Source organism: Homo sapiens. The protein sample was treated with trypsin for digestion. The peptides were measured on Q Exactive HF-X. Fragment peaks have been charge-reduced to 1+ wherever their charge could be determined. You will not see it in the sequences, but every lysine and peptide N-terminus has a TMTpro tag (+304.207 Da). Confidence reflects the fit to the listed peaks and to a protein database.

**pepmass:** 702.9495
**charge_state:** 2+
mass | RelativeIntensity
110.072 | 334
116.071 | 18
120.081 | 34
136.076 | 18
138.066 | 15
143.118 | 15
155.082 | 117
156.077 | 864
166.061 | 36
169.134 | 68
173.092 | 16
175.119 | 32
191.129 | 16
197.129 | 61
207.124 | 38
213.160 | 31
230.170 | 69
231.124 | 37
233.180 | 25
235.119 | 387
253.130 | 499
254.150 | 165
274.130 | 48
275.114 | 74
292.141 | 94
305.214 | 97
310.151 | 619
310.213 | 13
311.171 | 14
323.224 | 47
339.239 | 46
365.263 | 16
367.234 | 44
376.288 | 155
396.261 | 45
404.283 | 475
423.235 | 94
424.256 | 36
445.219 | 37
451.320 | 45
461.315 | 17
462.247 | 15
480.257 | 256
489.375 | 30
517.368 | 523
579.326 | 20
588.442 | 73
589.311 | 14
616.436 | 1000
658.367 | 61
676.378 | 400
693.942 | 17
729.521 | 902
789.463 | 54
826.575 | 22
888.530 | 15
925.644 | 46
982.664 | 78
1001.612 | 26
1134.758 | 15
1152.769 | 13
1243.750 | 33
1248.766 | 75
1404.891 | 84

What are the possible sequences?
1. VIVIPVGIGPH (99%)

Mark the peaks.
b3 616.436, b4 729.521, y1 156.077, y3 310.151, b2 517.368, y2 253.130, b1 404.283, y7 676.378, y2-H2O 235.119, immonium H 110.072, y5 480.257, int. PVG 254.150, a1 376.288, int. GP 155.082, intact tag 305.214, y3-H2O 292.141, y4 423.235, precursor 1404.891, b7 982.664, a3 588.442, int. PV-CO 169.134, int. PV 197.129, y8 789.463, b6 925.644, int. IPVG 367.234, int. PVGIG 424.256, int. IV 213.160, a2 489.375, y10 1001.612, b5 826.575, y6 579.326, precursor-H2O 2+ 693.942, y1-H2O 138.066, y9 888.530, b9-H2O 1134.758, int. VIP 310.213, b9 1152.769

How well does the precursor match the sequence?
Expected m/z 702.9485; deviation +1.4 ppm.

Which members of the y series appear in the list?
y1, y2, y3, y4, y5, y6, y7, y8, y9 and y10.